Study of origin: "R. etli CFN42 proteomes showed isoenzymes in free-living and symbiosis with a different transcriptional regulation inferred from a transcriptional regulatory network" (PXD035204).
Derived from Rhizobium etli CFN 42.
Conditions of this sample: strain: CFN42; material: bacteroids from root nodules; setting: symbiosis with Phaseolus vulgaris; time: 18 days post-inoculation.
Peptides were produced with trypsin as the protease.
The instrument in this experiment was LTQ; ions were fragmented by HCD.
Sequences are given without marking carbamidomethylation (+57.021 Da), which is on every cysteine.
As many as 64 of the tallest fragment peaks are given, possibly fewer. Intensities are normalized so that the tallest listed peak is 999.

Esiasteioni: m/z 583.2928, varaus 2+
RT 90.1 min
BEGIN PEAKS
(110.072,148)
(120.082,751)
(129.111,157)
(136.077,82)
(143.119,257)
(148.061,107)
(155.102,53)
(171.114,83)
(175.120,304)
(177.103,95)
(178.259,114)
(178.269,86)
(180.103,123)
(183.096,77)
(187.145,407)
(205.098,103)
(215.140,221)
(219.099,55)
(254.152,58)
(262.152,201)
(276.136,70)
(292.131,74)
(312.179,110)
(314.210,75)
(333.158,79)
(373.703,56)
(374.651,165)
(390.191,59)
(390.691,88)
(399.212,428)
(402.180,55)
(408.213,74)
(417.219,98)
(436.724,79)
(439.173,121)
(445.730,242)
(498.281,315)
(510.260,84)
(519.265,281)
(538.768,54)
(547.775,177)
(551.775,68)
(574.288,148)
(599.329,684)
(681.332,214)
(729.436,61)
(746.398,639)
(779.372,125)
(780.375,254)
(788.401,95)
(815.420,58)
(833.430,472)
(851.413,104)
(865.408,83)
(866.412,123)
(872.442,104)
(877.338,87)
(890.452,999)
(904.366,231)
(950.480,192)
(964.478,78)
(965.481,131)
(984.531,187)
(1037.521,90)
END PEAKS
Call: AGFGSFTVSHR (very high, 99%)
PTMs: none
Precursor error: +2.9 ppm
Explained intensity: 60%
Cleavages seen: 10 of 10
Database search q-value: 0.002
Organism: Rhizobium etli
Observed mass: 1164.571 Da
Specificity: one end was not made by the enzyme
Annotated peaks: imm H (110.072), imm F (120.082), y1 (175.120), int GF-CO (177.103), int GF (205.098), b3 (276.136), int FGS (292.131), y2 (312.179), b4 (333.158), y6^2 (373.703), y3 (399.212), b5-H2O (402.180), y7-H2O^2 (408.213), y7^2 (417.219), y8-H2O^2 (436.724), y8^2 (445.730), y4 (498.281), y9-H2O^2 (510.260), y9^2 (519.265), y10-H2O^2 (538.768), y10^2 (547.775), precursor-H2O^2 (574.288), y5 (599.329), y6 (746.398), y7-H2O (815.420), y7 (833.430), y8-H2O (872.442), y8 (890.452), y9 (1037.521)